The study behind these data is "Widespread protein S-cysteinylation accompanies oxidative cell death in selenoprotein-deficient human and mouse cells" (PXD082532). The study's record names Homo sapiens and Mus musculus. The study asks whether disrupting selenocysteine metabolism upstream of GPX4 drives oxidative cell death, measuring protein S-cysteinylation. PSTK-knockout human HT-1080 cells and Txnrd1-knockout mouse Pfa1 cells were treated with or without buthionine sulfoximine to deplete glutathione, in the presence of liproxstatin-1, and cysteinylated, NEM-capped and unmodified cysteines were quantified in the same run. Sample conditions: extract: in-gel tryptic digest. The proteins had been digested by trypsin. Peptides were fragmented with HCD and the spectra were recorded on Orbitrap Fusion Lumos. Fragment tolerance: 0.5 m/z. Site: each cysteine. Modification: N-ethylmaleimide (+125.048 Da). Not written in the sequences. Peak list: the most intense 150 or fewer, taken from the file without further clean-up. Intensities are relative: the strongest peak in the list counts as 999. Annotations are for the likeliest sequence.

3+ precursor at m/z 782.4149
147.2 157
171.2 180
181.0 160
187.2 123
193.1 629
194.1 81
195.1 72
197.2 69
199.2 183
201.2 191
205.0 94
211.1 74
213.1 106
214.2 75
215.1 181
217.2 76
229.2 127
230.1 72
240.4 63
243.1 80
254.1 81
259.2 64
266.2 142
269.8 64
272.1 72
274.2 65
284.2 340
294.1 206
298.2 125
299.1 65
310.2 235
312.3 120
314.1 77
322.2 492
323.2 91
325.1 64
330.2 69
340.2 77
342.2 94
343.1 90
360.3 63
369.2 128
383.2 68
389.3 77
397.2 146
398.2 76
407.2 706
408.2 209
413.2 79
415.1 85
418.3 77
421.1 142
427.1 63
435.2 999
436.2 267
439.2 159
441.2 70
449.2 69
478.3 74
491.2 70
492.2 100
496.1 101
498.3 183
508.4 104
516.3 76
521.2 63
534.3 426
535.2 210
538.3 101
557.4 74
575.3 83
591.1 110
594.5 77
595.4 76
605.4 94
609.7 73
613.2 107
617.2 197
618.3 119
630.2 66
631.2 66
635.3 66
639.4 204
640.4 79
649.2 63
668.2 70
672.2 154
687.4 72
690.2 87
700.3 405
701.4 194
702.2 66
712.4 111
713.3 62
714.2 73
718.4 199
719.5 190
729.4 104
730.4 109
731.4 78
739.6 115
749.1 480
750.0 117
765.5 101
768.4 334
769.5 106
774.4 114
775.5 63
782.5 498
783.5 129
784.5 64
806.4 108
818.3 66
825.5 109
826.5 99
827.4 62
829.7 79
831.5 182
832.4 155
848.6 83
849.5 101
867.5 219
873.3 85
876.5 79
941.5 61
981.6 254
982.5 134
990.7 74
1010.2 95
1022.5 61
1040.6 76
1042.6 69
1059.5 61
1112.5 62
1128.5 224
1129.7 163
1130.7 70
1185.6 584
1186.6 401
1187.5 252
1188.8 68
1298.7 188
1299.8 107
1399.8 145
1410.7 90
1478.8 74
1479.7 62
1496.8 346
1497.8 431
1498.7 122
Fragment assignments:
y1 +K	147.2
y2 +Y	310.2
y3 +E	439.2
y4 +V	538.3
y5 +T	639.4
y6 +E	768.4
y7 +V	867.5
y8 +N	981.6
y9 +F	1128.5
y10 +G	1185.6
y11 +I	1298.7
y12 +T	1399.8
y12^2	700.3
y13 +P	1496.8
y13^2	749.1
b2 +LG	171.2
b3 +E(na)	322.2
b4 +I	435.2
b5 +V	534.3
b8 +TTI	849.5
b14	1478.8
b5-18	516.3
b7-18	718.4
b8-18	831.5
a3	294.1
b4 isotope	436.2
y5 isotope	640.4
y6 isotope	769.5
y8 isotope	982.5
y9 isotope	1129.7
y10 isotope	1186.6
y11 isotope	1299.8
b14 isotope	1479.7
Matches:
#1 LGEIVTTIPTIGFNVETVEYK with a sodium ion in place of a proton (+21.982 Da) (unlocalised) (confidence 90%)
Precursor neutral mass: 2344.223 Da